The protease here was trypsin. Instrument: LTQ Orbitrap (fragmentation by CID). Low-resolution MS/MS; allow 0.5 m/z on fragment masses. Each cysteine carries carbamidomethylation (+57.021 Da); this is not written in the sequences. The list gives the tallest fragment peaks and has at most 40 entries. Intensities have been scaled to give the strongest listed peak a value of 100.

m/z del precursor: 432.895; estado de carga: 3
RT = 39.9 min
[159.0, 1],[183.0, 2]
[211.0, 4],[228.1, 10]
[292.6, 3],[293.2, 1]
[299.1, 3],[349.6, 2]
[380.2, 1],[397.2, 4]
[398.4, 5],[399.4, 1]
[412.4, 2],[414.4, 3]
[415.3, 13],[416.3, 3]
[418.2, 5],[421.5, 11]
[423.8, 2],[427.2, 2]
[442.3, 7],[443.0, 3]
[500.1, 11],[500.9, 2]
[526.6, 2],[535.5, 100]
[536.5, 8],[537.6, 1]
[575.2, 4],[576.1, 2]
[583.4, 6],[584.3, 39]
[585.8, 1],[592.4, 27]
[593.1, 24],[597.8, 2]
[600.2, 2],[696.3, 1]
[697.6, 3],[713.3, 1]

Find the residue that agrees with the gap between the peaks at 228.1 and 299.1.
A residue mass of 71.0, that of alanine (A), matches the observed gap of 71.0.

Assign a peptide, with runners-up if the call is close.
#1 LNADSVLWGGHK	high

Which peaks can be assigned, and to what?
  398.4 y4
  584.3 y5
  697.6 y6
  349.6 y6++
  442.3 y8++
  500.1 y9++
  535.5 y10++
  592.4 y11++
  228.1 b2
  299.1 b3
  414.4 b4
  397.2 b4-NH3
  427.2 precursor-H2O+++
  399.4 y4 isotope

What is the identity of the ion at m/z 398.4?
The ion y4 gives the peak at m/z 398.4; it corresponds to the last 4 residues (GGHK), charge 1+.